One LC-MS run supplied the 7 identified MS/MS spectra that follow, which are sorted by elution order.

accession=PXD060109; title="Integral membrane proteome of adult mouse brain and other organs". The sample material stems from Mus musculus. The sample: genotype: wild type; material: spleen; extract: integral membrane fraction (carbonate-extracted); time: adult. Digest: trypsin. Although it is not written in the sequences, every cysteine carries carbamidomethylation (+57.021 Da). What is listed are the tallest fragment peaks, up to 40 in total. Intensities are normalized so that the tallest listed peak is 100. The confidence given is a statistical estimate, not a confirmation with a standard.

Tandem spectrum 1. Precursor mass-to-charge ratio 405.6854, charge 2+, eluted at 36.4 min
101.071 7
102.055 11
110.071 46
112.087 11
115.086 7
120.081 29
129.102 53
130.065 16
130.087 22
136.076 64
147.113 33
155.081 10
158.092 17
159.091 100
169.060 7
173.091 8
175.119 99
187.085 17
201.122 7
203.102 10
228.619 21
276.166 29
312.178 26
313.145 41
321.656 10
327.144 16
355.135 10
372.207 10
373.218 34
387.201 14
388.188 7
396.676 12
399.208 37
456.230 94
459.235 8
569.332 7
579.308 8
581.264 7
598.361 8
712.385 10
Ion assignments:
imm(Q): 101.071
imm(H): 110.071
imm(R-NH3): 112.087
y1-NH3: 158.092
imm(W): 159.091
b2: 169.060
y1: 175.119
y4(2+): 228.619
y2: 312.178
y5-NH3(2+): 313.145
y5(2+): 321.656
a3: 327.144
b3: 355.135
precursor-H2O(2+): 396.676
y3: 399.208
y4: 456.230
Putative IDs:
1. (pyro)-QGWGSHR (99%)
Elemental formula: C35H47N13O10
Share of listed intensity explained: 56%
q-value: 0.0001
Species: Mus musculus
Observed mass: 809.356 Da

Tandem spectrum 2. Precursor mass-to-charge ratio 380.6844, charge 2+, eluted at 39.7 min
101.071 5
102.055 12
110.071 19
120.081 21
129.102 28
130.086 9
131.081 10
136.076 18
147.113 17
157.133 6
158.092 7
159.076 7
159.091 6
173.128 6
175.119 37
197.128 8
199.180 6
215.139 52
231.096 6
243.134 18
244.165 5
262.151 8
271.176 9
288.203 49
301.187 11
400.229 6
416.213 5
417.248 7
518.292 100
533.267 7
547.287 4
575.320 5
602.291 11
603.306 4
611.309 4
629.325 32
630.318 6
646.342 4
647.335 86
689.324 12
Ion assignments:
y1-H2O: 129.102
y1-NH3: 130.086
a2: 131.081
y1: 147.113
b2: 159.076
imm(W): 159.091
y2: 244.165
y3: 301.187
y4: 416.213
y5: 602.291
y6: 689.324
Putative IDs:
1. ASWDGPK (90%)
Elemental formula: C34H49N9O11
Share of listed intensity explained: 18%
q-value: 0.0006
Observed mass: 759.354 Da

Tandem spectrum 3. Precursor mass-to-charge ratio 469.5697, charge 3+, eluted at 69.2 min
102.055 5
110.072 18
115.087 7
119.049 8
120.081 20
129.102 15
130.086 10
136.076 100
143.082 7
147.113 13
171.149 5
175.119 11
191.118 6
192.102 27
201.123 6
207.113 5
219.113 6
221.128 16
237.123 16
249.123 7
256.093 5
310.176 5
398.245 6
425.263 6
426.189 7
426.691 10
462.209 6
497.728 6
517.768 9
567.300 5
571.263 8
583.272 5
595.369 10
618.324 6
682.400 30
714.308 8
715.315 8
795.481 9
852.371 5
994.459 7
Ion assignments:
imm(E): 102.055
y1: 175.119
b3-H2O: 256.093
y9(2+): 517.768
y10(2+): 567.300
y5: 618.324
Putative IDs:
1. GSEVTAMLEKGER (90%)
Elemental formula: C57H99N17O22S
Share of listed intensity explained: 8%
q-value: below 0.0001
Species: Mus musculus
Observed mass: 1405.687 Da
Likely interfering peptide: AALSGLLHR/2 at m/z 469.28, with b2 143.082, y3 425.263, y5 595.369, y6 682.400, y7 795.481

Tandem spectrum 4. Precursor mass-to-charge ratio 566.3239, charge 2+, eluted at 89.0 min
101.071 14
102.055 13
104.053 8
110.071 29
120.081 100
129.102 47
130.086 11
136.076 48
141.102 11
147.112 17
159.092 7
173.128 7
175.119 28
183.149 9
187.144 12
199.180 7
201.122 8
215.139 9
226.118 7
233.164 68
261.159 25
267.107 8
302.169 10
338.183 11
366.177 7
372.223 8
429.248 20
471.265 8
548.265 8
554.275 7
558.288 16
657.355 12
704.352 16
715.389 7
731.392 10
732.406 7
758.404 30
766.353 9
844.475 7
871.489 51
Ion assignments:
imm(Q): 101.071
imm(E): 102.055
imm(F): 120.081
y1-H2O: 129.102
y1-NH3: 130.086
y1: 147.112
internal TV-CO: 173.128
internal LT-CO: 187.144
internal TV: 201.122
internal LT: 215.139
internal PQ: 226.118
a2: 233.164
b2: 261.159
y3: 372.223
y4: 429.248
y5: 558.288
y6: 657.355
y7: 758.404
y8: 871.489
Putative IDs:
1. FILTVEGPQK (99%)
Elemental formula: C53H86N12O15
Share of listed intensity explained: 65%
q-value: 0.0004
Observed mass: 1130.633 Da

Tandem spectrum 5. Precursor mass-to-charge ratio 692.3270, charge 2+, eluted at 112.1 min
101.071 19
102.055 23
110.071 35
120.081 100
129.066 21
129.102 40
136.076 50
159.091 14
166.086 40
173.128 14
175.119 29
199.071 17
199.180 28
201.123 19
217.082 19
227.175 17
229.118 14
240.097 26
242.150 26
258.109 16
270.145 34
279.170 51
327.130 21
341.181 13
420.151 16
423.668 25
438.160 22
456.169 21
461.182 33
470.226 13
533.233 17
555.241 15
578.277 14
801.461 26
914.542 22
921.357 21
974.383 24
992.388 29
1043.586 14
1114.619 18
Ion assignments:
imm(Q): 101.071
a1: 102.055
imm(F): 120.081
y1: 166.086
b2-H2O: 240.097
internal GAL: 242.150
b2: 258.109
y2: 279.170
b3-H2O: 327.130
b4-H2O: 456.169
b5-H2O: 555.241
b9: 921.357
b10-H2O: 974.383
b10: 992.388
Putative IDs:
1. EQSEVGSM(ox)GALLF (90%)
Elemental formula: C59H94N14O22S
Share of listed intensity explained: 43%
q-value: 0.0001
Species: Mus musculus
Observed mass: 1382.639 Da

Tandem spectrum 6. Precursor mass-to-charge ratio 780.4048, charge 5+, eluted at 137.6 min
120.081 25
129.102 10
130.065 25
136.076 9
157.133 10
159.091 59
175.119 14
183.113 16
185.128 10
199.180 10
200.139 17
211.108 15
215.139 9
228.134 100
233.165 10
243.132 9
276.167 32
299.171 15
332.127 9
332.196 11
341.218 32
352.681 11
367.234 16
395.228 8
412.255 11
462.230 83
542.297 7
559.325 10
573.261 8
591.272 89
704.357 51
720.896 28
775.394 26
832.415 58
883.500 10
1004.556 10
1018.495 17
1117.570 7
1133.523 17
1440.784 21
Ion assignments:
imm(F): 120.081
imm(Y): 136.076
internal LA-CO: 157.133
imm(W): 159.091
y1: 175.119
internal LA: 185.128
a2: 200.139
b2-NH3: 211.108
internal LE-CO: 215.139
b2: 228.134
internal LE: 243.132
y2: 276.167
internal NLA: 299.171
internal LAF: 332.196
b3: 341.218
y6(2+): 352.681
b4-NH3: 395.228
b4: 412.255
y4: 462.230
b5-NH3: 542.297
b5: 559.325
y5-H2O: 573.261
y5: 591.272
y6: 704.357
y7: 775.394
y8: 832.415
y9: 1018.495
y10: 1133.523
Putative IDs:
1. LNLAFIANLFNKYPALHKPENQDIDWGALEGETR (90%)
Elemental formula: C178H269N47O52
Share of listed intensity explained: 82%
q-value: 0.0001
Species: Mus musculus
Observed mass: 3896.988 Da

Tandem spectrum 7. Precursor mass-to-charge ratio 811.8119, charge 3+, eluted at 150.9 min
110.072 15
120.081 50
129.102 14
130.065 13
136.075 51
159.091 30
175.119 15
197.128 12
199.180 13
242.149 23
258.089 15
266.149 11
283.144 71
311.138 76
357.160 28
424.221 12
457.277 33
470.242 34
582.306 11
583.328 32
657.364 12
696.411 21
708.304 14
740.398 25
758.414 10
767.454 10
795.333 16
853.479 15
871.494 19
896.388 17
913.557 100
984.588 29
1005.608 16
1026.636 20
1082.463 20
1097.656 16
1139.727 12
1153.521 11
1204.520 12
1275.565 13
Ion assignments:
imm(F): 120.081
y1-H2O: 129.102
imm(Y): 136.075
internal PC: 258.089
a2: 283.144
b2: 311.138
internal PCV: 357.160
b3: 424.221
y8(2+): 457.277
internal LPCV: 470.242
internal PCVII: 583.328
internal PPTFTL: 657.364
internal PCVIIL: 696.411
y8: 913.557
y18(2+): 1005.608
y9: 1026.636
y10: 1139.727
Putative IDs:
1. FYLPPTFTLTLLLPCVIILAK (90%)
Elemental formula: C121H193N23O27S
Share of listed intensity explained: 62%
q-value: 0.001
Species: Mus musculus
Observed mass: 2432.414 Da